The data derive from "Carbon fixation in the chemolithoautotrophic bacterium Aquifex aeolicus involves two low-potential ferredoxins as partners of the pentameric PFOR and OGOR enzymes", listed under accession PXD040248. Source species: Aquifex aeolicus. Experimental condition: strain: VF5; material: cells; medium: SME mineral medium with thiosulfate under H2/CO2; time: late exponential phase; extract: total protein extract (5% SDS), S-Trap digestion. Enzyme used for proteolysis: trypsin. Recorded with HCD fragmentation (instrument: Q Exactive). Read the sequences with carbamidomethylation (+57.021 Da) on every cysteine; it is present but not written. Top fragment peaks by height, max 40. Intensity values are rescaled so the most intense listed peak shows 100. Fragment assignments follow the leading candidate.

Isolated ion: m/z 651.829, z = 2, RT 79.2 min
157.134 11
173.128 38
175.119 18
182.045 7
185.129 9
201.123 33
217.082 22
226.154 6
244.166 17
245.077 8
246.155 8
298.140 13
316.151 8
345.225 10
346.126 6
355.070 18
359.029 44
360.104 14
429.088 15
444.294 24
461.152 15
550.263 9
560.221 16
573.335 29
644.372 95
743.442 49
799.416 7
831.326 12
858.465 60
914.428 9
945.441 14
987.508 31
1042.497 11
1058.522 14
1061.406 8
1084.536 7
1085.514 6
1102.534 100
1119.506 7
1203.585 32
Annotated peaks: 173.128 (a2), 175.119 (y1), 201.123 (b2), 217.082 (int(TD)), 245.077 (int(DE)), 246.155 (y2), 298.140 (b3-H2O), 316.151 (b3), 345.225 (y3), 346.126 (int(TDE)), 360.104 (int(DED)), 444.294 (y4), 461.152 (int(TDED)), 560.221 (b5), 573.335 (y5), 644.372 (y6), 743.442 (y7), 858.465 (y8), 987.508 (y9), 1084.536 (y10-H2O), 1085.514 (y10-NH3), 1102.534 (y10), 1203.585 (y11)
Peptide: VTDEDVAEVVAR
Match confidence: 99%
PTMs: none | Chemical formula: C54H91N15O22 | Theoretical neutral mass: 1301.6463 Da | Cleavages seen: 11 of 11 | From protein: ATP-dependent Clp protease (clpC, O67325) | Protein positions: 464-475 | Protein's organism: Aquifex aeolicus | Stretches of unproven order: none